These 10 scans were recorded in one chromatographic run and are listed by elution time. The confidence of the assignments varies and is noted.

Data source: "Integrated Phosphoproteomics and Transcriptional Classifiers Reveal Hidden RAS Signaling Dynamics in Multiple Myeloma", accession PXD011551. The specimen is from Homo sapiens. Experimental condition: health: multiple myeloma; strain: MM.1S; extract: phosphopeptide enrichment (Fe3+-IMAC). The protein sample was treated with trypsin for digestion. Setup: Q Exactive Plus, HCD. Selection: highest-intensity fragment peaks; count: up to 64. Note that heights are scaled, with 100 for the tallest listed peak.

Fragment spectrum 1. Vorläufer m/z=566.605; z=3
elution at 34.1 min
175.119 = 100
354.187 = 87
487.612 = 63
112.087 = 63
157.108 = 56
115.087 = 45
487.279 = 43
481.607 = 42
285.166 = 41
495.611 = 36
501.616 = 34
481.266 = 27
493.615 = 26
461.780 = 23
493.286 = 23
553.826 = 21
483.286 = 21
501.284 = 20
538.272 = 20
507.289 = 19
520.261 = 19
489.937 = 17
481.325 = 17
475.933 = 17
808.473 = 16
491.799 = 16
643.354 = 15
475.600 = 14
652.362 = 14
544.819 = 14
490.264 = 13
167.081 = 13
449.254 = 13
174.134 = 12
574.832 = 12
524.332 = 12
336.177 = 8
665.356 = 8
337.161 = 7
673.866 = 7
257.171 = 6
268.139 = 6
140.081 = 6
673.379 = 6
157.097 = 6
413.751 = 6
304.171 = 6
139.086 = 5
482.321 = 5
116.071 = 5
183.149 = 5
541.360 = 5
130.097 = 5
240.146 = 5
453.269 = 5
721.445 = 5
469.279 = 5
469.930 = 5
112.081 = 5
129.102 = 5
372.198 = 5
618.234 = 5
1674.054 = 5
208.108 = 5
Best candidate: RQS(ph)PS(ph)PSTRPIRR (70%); alternatively RQS(ph)PSPS(ph)TRPIRR (10%)
The doubt is over which residue is modified.
Observed mass: 1696.793 Da
Fragment matches (best match):
m/z 112.09: imm. R-NH3
m/z 157.11: y1-H2O
m/z 175.12: y1
m/z 257.17: a2
m/z 268.14: b2-NH3
m/z 285.17: b2
m/z 354.19: b3-H3PO4
m/z 483.29: y8-NH3²⁺
m/z 491.80: y8²⁺
m/z 524.33: y4-NH3
m/z 541.36: y4
m/z 574.83: y10-H3PO4²⁺
m/z 618.23: b5-H3PO4

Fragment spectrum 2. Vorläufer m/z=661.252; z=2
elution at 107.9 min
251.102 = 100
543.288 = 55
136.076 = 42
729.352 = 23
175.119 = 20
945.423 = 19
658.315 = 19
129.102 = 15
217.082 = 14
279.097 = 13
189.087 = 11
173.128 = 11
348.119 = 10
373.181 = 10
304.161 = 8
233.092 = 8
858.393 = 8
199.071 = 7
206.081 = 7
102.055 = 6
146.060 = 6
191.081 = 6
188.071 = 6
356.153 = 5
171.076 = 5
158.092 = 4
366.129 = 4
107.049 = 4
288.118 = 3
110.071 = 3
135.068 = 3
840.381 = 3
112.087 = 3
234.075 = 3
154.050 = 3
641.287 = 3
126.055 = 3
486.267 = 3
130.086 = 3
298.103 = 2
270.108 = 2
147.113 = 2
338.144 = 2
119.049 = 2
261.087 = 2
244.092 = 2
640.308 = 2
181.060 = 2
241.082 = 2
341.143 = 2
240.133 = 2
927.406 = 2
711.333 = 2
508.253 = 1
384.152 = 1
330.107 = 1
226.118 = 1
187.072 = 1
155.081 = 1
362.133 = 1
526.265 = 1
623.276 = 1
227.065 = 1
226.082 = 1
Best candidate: DYSEADGLS(ph)ER (98%)
PTMs: phosphorylation on S9
Observed mass: 1320.489 Da
Fragment matches:
m/z 102.06: imm. E
m/z 112.09: imm. R-NH3
m/z 136.08: imm. Y
m/z 158.09: y1-NH3
m/z 175.12: y1
m/z 187.07: int(AD)
m/z 189.09: int(SE-CO)
m/z 199.07: int(SE-H2O)
m/z 217.08: int(SE)
m/z 244.09: int(ADG)
m/z 251.10: a2
m/z 261.09: b2-H2O
m/z 270.11: int(SEA-H2O)
m/z 279.10: b2
m/z 288.12: int(SEA)
m/z 304.16: y2
m/z 348.12: b3-H2O
m/z 366.13: b3
m/z 373.18: y3-H3PO4
m/z 486.27: y4-H3PO4
m/z 543.29: y5-H3PO4
m/z 658.32: y6-H3PO4
m/z 729.35: y7-H3PO4
m/z 858.39: y8-H3PO4
m/z 945.42: y9-H3PO4

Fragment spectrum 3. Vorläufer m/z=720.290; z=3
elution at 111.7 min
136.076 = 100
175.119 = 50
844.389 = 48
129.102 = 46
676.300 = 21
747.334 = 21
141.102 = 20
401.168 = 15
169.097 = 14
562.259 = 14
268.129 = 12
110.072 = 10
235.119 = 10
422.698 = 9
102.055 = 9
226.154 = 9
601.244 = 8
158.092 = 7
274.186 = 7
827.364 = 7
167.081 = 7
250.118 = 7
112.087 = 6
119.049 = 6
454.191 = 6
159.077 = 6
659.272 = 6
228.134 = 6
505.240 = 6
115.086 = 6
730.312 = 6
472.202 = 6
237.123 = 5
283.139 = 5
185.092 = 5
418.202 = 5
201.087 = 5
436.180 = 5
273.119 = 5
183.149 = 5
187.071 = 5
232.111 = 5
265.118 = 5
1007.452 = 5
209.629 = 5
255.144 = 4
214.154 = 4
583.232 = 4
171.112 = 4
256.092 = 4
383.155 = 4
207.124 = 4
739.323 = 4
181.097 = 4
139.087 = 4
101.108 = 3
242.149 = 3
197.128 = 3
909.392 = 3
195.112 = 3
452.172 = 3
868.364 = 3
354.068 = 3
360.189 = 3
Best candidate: DAS(ph)PTPSTDAEYPANGSGADR (55%); alternatively DASPTPS(ph)TDAEYPANGSGADR (25%); alternatively DASPTPST(ph)DAEYPANGSGADR (10%); alternatively DASPT(ph)PSTDAEYPANGSGADR (10%)
The doubt is over which residue is modified.
Observed mass: 2157.848 Da
Fragment matches (best match):
m/z 102.06: imm. E
m/z 112.09: imm. R-NH3
m/z 136.08: imm. Y
m/z 141.10: int(PA-CO)
m/z 158.09: y1-NH3
m/z 159.08: a2
m/z 167.08: int(PS-H2O)
m/z 169.10: int(PA)
m/z 175.12: y1
m/z 181.10: y3²⁺
m/z 185.09: int(PS)
m/z 187.07: b2
m/z 201.09: int(AE)
m/z 256.09: b3-H3PO4
m/z 273.12: y2-NH3
m/z 283.14: int(PAN)
m/z 354.07: b3
m/z 401.17: int(PSTD)
m/z 418.20: y4
m/z 422.70: y9²⁺
m/z 454.19: b5-H3PO4
m/z 472.20: int(PSTDA)
m/z 505.24: y5
m/z 562.26: y6
m/z 601.24: int(PSTDAE)
m/z 659.27: y7-NH3
m/z 676.30: y7
m/z 730.31: y8-NH3
m/z 739.32: b8-H3PO4
m/z 747.33: y8
m/z 827.36: y9-NH3
m/z 844.39: y9
m/z 1007.45: y10

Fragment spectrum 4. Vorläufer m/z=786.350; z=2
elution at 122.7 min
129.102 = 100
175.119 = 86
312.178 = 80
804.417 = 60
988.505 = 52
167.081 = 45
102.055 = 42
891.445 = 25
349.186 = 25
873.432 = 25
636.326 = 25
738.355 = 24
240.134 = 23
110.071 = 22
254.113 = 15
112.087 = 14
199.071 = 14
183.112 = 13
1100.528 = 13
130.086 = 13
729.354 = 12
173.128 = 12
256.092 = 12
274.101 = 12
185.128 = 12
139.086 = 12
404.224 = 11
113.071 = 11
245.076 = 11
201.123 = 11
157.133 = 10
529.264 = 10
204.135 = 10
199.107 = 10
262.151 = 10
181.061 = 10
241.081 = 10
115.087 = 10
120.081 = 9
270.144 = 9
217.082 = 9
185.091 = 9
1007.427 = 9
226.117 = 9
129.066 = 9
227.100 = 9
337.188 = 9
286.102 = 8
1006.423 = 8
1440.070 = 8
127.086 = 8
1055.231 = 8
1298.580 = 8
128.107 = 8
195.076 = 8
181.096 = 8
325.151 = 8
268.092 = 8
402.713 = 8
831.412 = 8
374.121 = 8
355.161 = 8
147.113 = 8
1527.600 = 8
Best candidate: ESSLS(ph)PSPASSISSR (95%)
PTMs: phosphorylation on S5
Observed mass: 1570.685 Da
Fragment matches:
m/z 102.06: a1
m/z 112.09: imm. R-NH3
m/z 175.12: y1
m/z 199.07: b2-H2O
m/z 217.08: b2
m/z 262.15: y2
m/z 286.10: b3-H2O
m/z 349.19: y3
m/z 402.71: y8²⁺
m/z 529.26: y11-H3PO4²⁺
m/z 636.33: y6
m/z 804.42: y8
m/z 873.43: y9-H2O
m/z 891.45: y9
m/z 988.51: y10

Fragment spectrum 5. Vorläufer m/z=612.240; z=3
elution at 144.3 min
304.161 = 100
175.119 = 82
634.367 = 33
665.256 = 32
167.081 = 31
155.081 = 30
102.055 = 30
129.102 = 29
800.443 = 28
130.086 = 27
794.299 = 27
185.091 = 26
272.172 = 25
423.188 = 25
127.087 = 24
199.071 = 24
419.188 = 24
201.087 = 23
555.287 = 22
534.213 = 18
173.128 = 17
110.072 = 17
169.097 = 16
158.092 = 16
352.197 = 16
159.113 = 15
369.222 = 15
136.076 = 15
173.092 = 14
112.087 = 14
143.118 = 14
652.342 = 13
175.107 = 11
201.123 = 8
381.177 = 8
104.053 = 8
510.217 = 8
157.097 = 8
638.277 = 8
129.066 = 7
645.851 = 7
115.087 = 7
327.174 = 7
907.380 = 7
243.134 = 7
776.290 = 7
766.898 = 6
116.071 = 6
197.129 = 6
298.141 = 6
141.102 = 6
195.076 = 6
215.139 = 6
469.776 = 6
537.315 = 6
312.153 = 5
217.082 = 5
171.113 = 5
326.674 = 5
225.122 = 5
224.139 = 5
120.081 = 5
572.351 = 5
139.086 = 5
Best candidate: QLSES(ph)ESSLEMDDER (35%); alternatively QLSESES(ph)SLEMDDER (30%); alternatively QLSESESS(ph)LEMDDER (25%); alternatively QLS(ph)ESESSLEMDDER (5%)
The doubt is over which residue is modified.
Observed mass: 1833.698 Da
Fragment matches (best match):
m/z 102.06: imm. E
m/z 104.05: imm. M
m/z 112.09: imm. R-NH3
m/z 158.09: y1-NH3
m/z 175.12: y1
m/z 224.14: b2-H2O
m/z 225.12: b2-NH3
m/z 304.16: y2
m/z 312.15: b3-NH3
m/z 419.19: y3
m/z 534.21: y4
m/z 665.26: y5
m/z 776.29: y6-H2O
m/z 794.30: y6
m/z 907.38: y7

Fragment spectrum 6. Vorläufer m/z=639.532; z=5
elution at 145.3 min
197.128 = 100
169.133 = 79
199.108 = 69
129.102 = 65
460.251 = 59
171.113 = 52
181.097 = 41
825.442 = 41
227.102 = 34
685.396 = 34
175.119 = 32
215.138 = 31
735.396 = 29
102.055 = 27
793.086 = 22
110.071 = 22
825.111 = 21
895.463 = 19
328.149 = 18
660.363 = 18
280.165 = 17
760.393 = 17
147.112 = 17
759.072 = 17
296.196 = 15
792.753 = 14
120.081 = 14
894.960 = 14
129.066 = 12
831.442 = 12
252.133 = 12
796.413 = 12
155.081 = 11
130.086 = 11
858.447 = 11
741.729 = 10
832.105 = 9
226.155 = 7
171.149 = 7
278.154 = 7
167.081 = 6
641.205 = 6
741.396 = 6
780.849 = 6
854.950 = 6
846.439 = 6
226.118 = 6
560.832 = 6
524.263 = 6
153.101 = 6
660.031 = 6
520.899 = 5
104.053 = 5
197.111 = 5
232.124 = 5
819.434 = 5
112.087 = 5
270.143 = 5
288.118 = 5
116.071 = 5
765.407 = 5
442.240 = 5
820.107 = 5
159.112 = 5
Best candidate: TPEPVVPTAPELRPSTSTDRPVT(ph)PKPTSR (60%); alternatively TPEPVVPTAPELRPS(ph)TSTDRPVTPKPTSR (10%); alternatively TPEPVVPTAPELRPSTS(ph)TDRPVTPKPTSR (10%); alternatively TPEPVVPTAPELRPST(ph)STDRPVTPKPTSR (5%)
The doubt is over which residue is modified.
Observed mass: 3192.624 Da
Fragment matches (best match):
m/z 102.06: imm. E
m/z 112.09: imm. R-NH3
m/z 171.11: a2
m/z 175.12: y1
m/z 181.10: b2-H2O
m/z 199.11: b2
m/z 252.13: int(PTA-H2O)
m/z 270.14: int(PTA)
m/z 296.20: int(PVV)
m/z 328.15: b3
m/z 442.24: y4-H2O
m/z 460.25: y4
m/z 524.26: b5
m/z 560.83: y10-H3PO4²⁺
m/z 685.40: y6
m/z 854.95: y16-H3PO4²⁺

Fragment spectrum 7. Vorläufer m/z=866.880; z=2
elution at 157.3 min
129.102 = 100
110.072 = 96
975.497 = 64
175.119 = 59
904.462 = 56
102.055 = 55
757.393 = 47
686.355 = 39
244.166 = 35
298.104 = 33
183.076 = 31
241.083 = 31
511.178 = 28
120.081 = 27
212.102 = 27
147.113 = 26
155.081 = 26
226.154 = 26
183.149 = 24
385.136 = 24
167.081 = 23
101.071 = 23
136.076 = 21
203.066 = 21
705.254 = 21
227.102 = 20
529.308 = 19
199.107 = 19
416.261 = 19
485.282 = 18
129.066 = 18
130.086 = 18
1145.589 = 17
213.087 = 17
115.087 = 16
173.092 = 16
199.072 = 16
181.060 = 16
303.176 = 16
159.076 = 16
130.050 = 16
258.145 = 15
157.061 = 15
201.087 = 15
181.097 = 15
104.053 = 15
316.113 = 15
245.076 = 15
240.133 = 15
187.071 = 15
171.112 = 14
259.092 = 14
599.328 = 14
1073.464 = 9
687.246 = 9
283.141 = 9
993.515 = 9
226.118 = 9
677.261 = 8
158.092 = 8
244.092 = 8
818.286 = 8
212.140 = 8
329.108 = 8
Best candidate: EADSSGLAFASNS(ph)LQR (95%)
PTMs: phosphorylation on S13
Observed mass: 1731.745 Da
Fragment matches:
m/z 101.07: imm. Q
m/z 102.06: a1
m/z 120.08: imm. F
m/z 158.09: y1-NH3
m/z 173.09: a2
m/z 175.12: y1
m/z 183.08: b2-H2O
m/z 201.09: b2
m/z 240.13: int(SGL-H2O)
m/z 258.15: int(SGL)
m/z 298.10: b3-H2O
m/z 303.18: y2
m/z 316.11: b3
m/z 385.14: b4-H2O
m/z 416.26: y3
m/z 485.28: y4-H3PO4
m/z 599.33: y5-H3PO4
m/z 686.36: y6-H3PO4
m/z 757.39: y7-H3PO4
m/z 904.46: y8-H3PO4
m/z 975.50: y9-H3PO4

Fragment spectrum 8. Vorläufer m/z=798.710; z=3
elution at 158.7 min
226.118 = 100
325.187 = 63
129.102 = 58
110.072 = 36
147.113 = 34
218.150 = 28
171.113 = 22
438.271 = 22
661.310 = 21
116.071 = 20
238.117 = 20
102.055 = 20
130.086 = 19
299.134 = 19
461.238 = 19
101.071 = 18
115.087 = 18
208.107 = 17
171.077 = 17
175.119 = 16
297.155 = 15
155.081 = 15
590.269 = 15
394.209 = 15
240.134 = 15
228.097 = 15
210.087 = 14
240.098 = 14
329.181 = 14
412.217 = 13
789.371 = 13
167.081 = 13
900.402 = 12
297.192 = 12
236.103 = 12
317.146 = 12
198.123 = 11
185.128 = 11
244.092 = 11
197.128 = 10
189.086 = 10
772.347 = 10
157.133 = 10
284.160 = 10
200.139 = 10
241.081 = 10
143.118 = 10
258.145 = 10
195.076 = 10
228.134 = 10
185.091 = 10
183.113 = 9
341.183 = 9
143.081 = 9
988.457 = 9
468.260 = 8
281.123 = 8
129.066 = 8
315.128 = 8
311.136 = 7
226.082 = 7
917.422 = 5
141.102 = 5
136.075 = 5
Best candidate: LGSTAPQVLSTSS(ph)PAQQAENEAK (50%); alternatively LGSTAPQVLSTS(ph)SPAQQAENEAK (20%); alternatively LGSTAPQVLS(ph)TSSPAQQAENEAK (10%); alternatively LGSTAPQVLST(ph)SSPAQQAENEAK (5%)
The doubt is over which residue is modified.
Observed mass: 2393.108 Da
Fragment matches (best match):
m/z 101.07: imm. Q
m/z 102.06: imm. E
m/z 129.10: y1-H2O
m/z 130.09: y1-NH3
m/z 143.12: a2
m/z 147.11: y1
m/z 171.11: b2
m/z 200.14: y2-H2O
m/z 218.15: y2
m/z 240.13: b3-H2O
m/z 258.15: b3
m/z 297.16: int(APQ)
m/z 315.13: int(AEN)
m/z 317.15: int(GSTA)
m/z 325.19: int(PQV)
m/z 329.18: y3-H2O
m/z 341.18: b4-H2O
m/z 412.22: b5-H2O
m/z 438.27: int(PQVL)
m/z 461.24: y4
m/z 590.27: y5
m/z 661.31: y6
m/z 772.35: y7-NH3
m/z 789.37: y7
m/z 900.40: y8-NH3
m/z 917.42: y8
m/z 988.46: y9

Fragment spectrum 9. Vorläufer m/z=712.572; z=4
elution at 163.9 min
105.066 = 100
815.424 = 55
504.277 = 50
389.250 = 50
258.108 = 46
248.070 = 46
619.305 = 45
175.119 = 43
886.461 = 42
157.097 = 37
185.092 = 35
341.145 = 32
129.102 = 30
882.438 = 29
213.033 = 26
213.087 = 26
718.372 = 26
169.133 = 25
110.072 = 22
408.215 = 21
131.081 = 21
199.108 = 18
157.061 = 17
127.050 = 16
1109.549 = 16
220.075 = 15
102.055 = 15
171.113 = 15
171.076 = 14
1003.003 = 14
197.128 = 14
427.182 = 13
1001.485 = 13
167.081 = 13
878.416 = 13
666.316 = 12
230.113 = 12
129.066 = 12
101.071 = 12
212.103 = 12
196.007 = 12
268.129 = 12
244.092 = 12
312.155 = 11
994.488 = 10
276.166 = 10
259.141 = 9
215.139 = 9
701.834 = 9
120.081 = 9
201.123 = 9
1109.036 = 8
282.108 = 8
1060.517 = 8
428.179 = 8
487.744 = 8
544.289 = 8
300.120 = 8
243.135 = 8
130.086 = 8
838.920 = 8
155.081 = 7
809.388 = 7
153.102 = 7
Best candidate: SC(cam)TPSPDQISHRAS(ph)LEDAPVDDLTR (90%); alternatively SC(cam)TPSPDQIS(ph)HRASLEDAPVDDLTR (10%)
The doubt is over which residue is modified.
PTMs: carbamidomethylation on C2 and phosphorylation on S14
Observed mass: 2846.259 Da
Fragment matches (best match):
m/z 101.07: imm. Q
m/z 102.06: imm. E
m/z 110.07: imm. H
m/z 157.10: int(PS-CO)
m/z 167.08: int(PS-H2O)
m/z 169.13: int(PV-CO)
m/z 171.11: int(TP-CO)
m/z 175.12: y1
m/z 185.09: int(PS)
m/z 197.13: int(PV)
m/z 199.11: int(TP)
m/z 201.12: int(IS)
m/z 213.09: int(PD)
m/z 215.14: int(LT)
m/z 220.08: a2
m/z 243.14: int(LE)
m/z 244.09: int(DQ)
m/z 248.07: b2
m/z 259.14: y2-NH3
m/z 276.17: y2
m/z 282.11: int(SPD-H2O)
m/z 300.12: int(SPD)
m/z 312.16: int(PVD)
m/z 341.15: int(PDQ)
m/z 389.25: y3
m/z 408.22: y7²⁺
m/z 427.18: int(PVDD)
m/z 428.18: int(SPDQ)
m/z 504.28: y4
m/z 619.31: y5
m/z 718.37: y6
m/z 815.42: y7
m/z 838.92: y15-H3PO4²⁺
m/z 882.44: y16-H3PO4²⁺
m/z 886.46: y8
m/z 1001.49: y9
m/z 1003.00: y18-H3PO4²⁺
m/z 1060.52: y19-H3PO4²⁺

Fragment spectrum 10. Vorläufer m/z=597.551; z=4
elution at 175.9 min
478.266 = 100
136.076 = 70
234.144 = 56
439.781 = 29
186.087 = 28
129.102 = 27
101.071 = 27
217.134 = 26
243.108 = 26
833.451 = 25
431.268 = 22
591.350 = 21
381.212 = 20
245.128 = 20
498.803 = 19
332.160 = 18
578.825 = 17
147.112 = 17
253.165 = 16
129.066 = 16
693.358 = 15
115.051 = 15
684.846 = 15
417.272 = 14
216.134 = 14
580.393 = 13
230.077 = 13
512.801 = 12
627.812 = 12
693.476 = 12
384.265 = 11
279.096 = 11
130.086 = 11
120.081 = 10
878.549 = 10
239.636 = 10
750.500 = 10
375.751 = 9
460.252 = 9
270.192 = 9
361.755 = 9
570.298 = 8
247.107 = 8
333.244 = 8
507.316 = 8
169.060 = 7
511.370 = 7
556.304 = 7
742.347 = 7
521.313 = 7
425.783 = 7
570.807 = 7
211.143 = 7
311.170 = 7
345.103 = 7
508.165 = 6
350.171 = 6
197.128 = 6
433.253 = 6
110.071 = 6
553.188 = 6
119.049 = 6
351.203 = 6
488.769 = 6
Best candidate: LRKLS(ph)LGQYDNDAGGQLPFSK (99%)
PTMs: phosphorylation on S5
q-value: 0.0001
Observed mass: 2386.175 Da
Fragment matches:
m/z 101.07: imm. Q
m/z 115.05: int(GG)
m/z 120.08: imm. F
m/z 129.07: int(AG)
m/z 129.10: y1-H2O
m/z 130.09: y1-NH3
m/z 136.08: imm. Y
m/z 147.11: y1
m/z 186.09: int(GQ)
m/z 211.14: int(LP)
m/z 216.13: y2-H2O
m/z 217.13: int(PF-CO)
m/z 230.08: int(DN)
m/z 234.14: y2
m/z 239.64: y4²⁺
m/z 243.11: int(GGQ)
m/z 245.13: int(PF)
m/z 253.17: b2-NH3
m/z 270.19: b2
m/z 279.10: int(YD)
m/z 332.16: int(PFS)
m/z 345.10: int(DND)
m/z 351.20: y6-H2O²⁺
m/z 375.75: b7-H3PO4²⁺
m/z 381.21: y3
m/z 439.78: b8-H3PO4²⁺
m/z 460.25: y4-H2O
m/z 478.27: y4
m/z 488.77: b8²⁺
m/z 508.17: int(YDND)
m/z 511.37: b4
m/z 521.31: b9-H3PO4²⁺
m/z 570.30: b9²⁺
m/z 578.83: b10-H3PO4²⁺
m/z 580.39: b5-H3PO4
m/z 591.35: y5
m/z 627.81: b10²⁺
m/z 693.36: b12-H3PO4²⁺
m/z 693.48: b6-H3PO4
m/z 742.35: b12²⁺
m/z 750.50: b7-H3PO4
m/z 833.45: y8
m/z 878.55: b8-H3PO4